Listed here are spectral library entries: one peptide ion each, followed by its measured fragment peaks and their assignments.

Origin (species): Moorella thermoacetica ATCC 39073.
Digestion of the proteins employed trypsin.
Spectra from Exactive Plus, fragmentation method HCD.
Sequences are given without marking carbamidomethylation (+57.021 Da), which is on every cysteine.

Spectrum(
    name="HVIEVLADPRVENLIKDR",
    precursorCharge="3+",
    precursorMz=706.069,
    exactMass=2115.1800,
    mzs=[147.113, 155.081, 157.133, 164.118, 169.097, 171.113, 173.128, 175.119, 183.149, 185.128, 185.164, 193.097, 199.180, 200.139, 201.123, 209.139, 213.087, 215.139, 226.118, 227.175, 228.134, 237.134, 243.131, 290.113, 332.207, 342.201, 350.218, 387.198, 479.261, 500.283, 534.268, 550.335, 564.308, 578.329, 590.332, 611.356, 611.849, 615.306, 620.361, 691.414, 702.299, 714.373, 732.389, 732.854, 758.464, 761.353, 762.471, 815.396, 819.467, 877.476, 879.463, 883.991, 940.533, 968.592, 969.607, 985.501, 986.552, 990.067, 990.554, 991.471, 1065.604, 1070.488, 1081.672, 1127.617],
    intensities=[22, 13, 22, 19, 13, 15, 17, 139, 13, 29, 16, 19, 37, 22, 14, 165, 11, 11, 14, 17, 16, 161, 13, 12, 50, 15, 36, 11, 53, 18, 15, 15, 28, 59, 13, 22, 66, 22, 999, 33, 13, 14, 12, 17, 11, 14, 14, 12, 18, 100, 11, 26, 129, 22, 12, 25, 17, 35, 30, 12, 56, 21, 13, 15],
    ion=["", "", "int(LA-28)", "", "", "", "", "y1", "", "int(LA)", "", "", "int(LI-28)", "int(NL-28)", "", "a2", "int(DP)", "int(IE-28)", "", "int(LI)", "int(NL)", "b2", "int(IE)", "", "b3-18", "int(VIE)", "b3", "", "b4", "", "", "a5", "", "b5", "", "y10-18^2+", "y10-17^2+", "", "y10^2+", "b6", "", "", "", "", "", "", "", "", "y14^2+", "b8", "", "y15^2+", "y16^2+", "", "", "", "", "y17^2+", "", "", "", "", "", ""]
)
Confidence: firm, 99%

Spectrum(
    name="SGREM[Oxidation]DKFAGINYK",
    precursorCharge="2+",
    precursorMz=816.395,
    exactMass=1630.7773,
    mzs=[120.081, 129.102, 130.086, 136.076, 143.117, 147.113, 175.119, 250.118, 285.156, 288.203, 292.165, 301.161, 310.176, 355.069, 407.192, 424.219, 443.216, 531.289, 558.792, 574.256, 589.330, 590.791, 594.326, 628.268, 629.812, 661.808, 665.360, 692.265, 697.347, 702.833, 711.346, 720.347, 720.838, 729.345, 735.333, 743.344, 743.842, 752.337, 752.854, 756.364, 766.877, 775.393, 775.887, 784.396, 799.391, 807.390, 807.887, 812.429, 820.362, 903.427, 912.405, 940.530, 967.430, 974.473, 1031.491, 1038.467, 1095.490, 1116.574, 1144.578, 1180.568, 1208.571, 1258.603, 1322.619, 1323.613],
    intensities=[31, 145, 50, 62, 33, 110, 89, 68, 29, 312, 32, 44, 215, 35, 81, 262, 28, 146, 37, 34, 35, 73, 101, 163, 58, 78, 87, 144, 58, 29, 62, 44, 40, 62, 29, 51, 51, 57, 50, 44, 32, 86, 183, 999, 61, 90, 186, 59, 33, 36, 29, 121, 37, 48, 36, 48, 33, 73, 85, 50, 76, 58, 35, 38],
    ion=["imm. F", "y1-18", "y1-17", "imm. Y", "", "y1", "", "", "int(GIN)", "", "y2-18", "b3", "y2", "", "y3-17", "y3", "", "", "", "", "", "", "y5", "b6-64", "", "b12^2+", "y6", "b6", "", "", "", "", "", "", "", "b13^2+", "b13^2+ iso1", "", "", "b7-64", "", "", "", "prec-64^2+", "", "prec-18^2+", "prec-17^2+", "y7", "b7", "b8-64", "", "y8", "b8", "b9-64", "b10-64", "b9", "b10", "", "b11-64", "", "b11", "", "b12", "b12 iso1"]
)
Confidence: firm, 99%

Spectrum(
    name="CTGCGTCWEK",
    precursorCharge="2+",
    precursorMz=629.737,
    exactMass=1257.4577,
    mzs=[101.071, 110.072, 125.071, 129.102, 130.087, 133.043, 136.076, 143.082, 147.113, 158.091, 159.091, 161.038, 171.076, 171.111, 175.119, 185.127, 186.088, 186.124, 189.069, 216.078, 217.063, 221.092, 227.176, 234.091, 244.074, 257.161, 258.143, 262.086, 276.155, 301.096, 304.161, 319.106, 332.230, 336.130, 403.267, 406.182, 428.219, 433.204, 462.235, 483.329, 493.718, 543.245, 544.247, 563.739, 572.750, 612.334, 620.284, 620.771, 622.263, 633.321, 658.266, 659.276, 716.355, 723.310, 757.335, 758.343, 780.337, 845.398, 872.378, 909.391, 940.363, 986.411, 997.387, 1098.438],
    intensities=[367, 221, 140, 789, 260, 814, 771, 196, 481, 104, 115, 116, 481, 99, 623, 98, 121, 253, 471, 137, 103, 155, 131, 848, 121, 220, 218, 520, 155, 291, 191, 280, 160, 104, 224, 95, 98, 206, 317, 118, 111, 229, 259, 102, 209, 107, 146, 169, 234, 272, 241, 276, 156, 150, 110, 114, 747, 180, 112, 118, 262, 102, 999, 203],
    ion=["", "", "", "y1-18", "y1-17", "a1", "", "", "y1", "", "imm. W", "", "", "", "", "", "", "", "", "", "", "", "", "a2", "b2-18", "", "y2-18", "b2", "y2", "b3-18", "", "b3", "", "", "", "", "", "", "y3", "", "", "", "", "", "", "", "", "", "y4", "", "", "", "", "y5", "", "", "y6", "", "", "", "y7", "", "y8", "y9"]
)
Confidence: firm, 99%

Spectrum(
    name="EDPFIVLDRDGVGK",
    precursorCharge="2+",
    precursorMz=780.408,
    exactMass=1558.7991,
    mzs=[110.071, 115.087, 120.081, 129.102, 130.086, 133.043, 136.076, 141.102, 143.118, 147.113, 155.081, 157.133, 159.091, 169.097, 171.112, 173.128, 175.119, 183.112, 183.149, 185.128, 185.165, 186.087, 186.123, 187.143, 197.128, 199.180, 200.139, 201.124, 204.134, 211.143, 213.087, 215.138, 217.133, 226.118, 227.175, 228.133, 240.134, 245.076, 245.128, 258.145, 272.170, 324.118, 342.127, 358.211, 360.224, 443.191, 461.200, 471.189, 489.195, 602.280, 631.355, 658.372, 731.366, 746.377, 771.413, 830.431, 838.461, 859.464, 913.505, 956.516, 958.531, 1071.619, 1171.598, 1218.683],
    intensities=[371, 125, 515, 999, 180, 76, 686, 81, 166, 312, 77, 127, 105, 78, 157, 91, 506, 92, 131, 126, 150, 93, 147, 96, 93, 241, 75, 153, 259, 110, 94, 97, 267, 101, 75, 85, 75, 97, 405, 76, 92, 151, 98, 219, 89, 84, 107, 124, 182, 138, 148, 726, 73, 188, 115, 97, 75, 390, 95, 104, 694, 307, 113, 120],
    ion=["", "", "imm. F", "y1-18", "y1-17", "", "", "", "", "y1", "", "", "", "", "", "", "", "", "", "", "", "", "y2-18", "", "", "", "", "", "y2", "", "", "", "", "", "", "", "", "b2", "", "", "", "b3-18", "b3", "int(PFI)", "y4", "", "a4", "b4-18", "b4", "b5", "y6", "y12^2+", "", "y7", "", "", "", "y8", "", "", "y9", "y10", "", "y11"]
)
Confidence: firm, 99%